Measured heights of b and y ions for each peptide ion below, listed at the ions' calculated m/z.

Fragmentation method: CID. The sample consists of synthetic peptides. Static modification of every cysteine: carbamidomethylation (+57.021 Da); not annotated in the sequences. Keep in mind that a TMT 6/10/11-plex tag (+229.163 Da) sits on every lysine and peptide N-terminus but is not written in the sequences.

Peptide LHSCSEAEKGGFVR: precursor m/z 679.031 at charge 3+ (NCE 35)
[239.6423, 1] <y4++>
[274.1874, 2] <y2>
[284.1762, 2] <b3++>
[343.2543, 22] <b1>
[364.1916, 2] <b4++>
[407.7076, 6] <b5++>
[421.2558, 3] <y3>
[446.7820, 46] <y6++>
[472.2289, 12] <b6++>
[478.2773, 4] <y4>
[480.3132, 11] <b2>
[507.7474, 73] <b7++>
[511.3032, 6] <y7++>
[535.2987, 10] <y5>
[546.8218, 40] <y8++>
[567.3452, 6] <b3>
[572.2687, 12] <b8++>
[611.3431, 16] <y9++>
[654.8591, 16] <y10++>
[727.3759, 9] <b4>
[734.8745, 13] <y11++>
[750.8977, 24] <b9++>
[778.3904, 47] <y12++>
[779.4084, 20] <b10++>
[807.9191, 10] <b11++>
[814.4079, 2] <b5>
[846.9199, 100] <y13++>
[881.4534, 31] <b12++>
[892.5566, 7] <y6>
[930.9875, 70] <b13++>
[943.4505, 27] <b6>
[1014.4876, 2] <b7>
[1021.5992, 1] <y7>
[1092.6364, 3] <y8>
[1143.5302, 11] <b8>
[1308.7109, 1] <y10>
[1468.7416, 1] <y11>
[1555.7736, 2] <y12>

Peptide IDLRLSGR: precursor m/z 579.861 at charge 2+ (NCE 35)
[175.1190, 2] <y1>
[319.1725, 3] <y3>
[343.2543, 5] <b1>
[351.2245, 10] <y6++>
[364.2368, 2] <b4++>
[408.7379, 3] <y7++>
[432.2565, 8] <y4>
[458.2812, 100] <b2>
[464.2949, 3] <b6++>
[492.8056, 22] <b7++>
[588.3576, 2] <y5>
[701.4417, 62] <y6>
[727.4664, 3] <b4>
[816.4686, 6] <y7>
[840.5505, 2] <b5>
[927.5825, 1] <b6>
[984.6039, 10] <b7>

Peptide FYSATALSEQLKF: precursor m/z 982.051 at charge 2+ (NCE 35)
[377.2386, 17] <b1>
[523.3442, 28] <y2>
[540.3019, 18] <b2>
[582.8449, 1] <y8++>
[627.3340, 24] <b3>
[636.4282, 16] <y3>
[668.8873, 3] <y10++>
[698.3711, 23] <b4>
[764.4868, 25] <y4>
[793.9350, 2] <y12++>
[799.4188, 48] <b5>
[870.4559, 48] <b6>
[893.5294, 18] <y5>
[899.5112, 100] <b12++>
[983.5400, 7] <b7>
[1070.5720, 15] <b8>
[1093.6455, 37] <y7>
[1164.6826, 25] <y8>
[1199.6146, 13] <b9>
[1265.7302, 29] <y9>
[1327.6731, 16] <b10>
[1336.7673, 15] <y10>
[1423.7994, 23] <y11>
[1440.7572, 17] <b11>
[1586.8628, 17] <y12>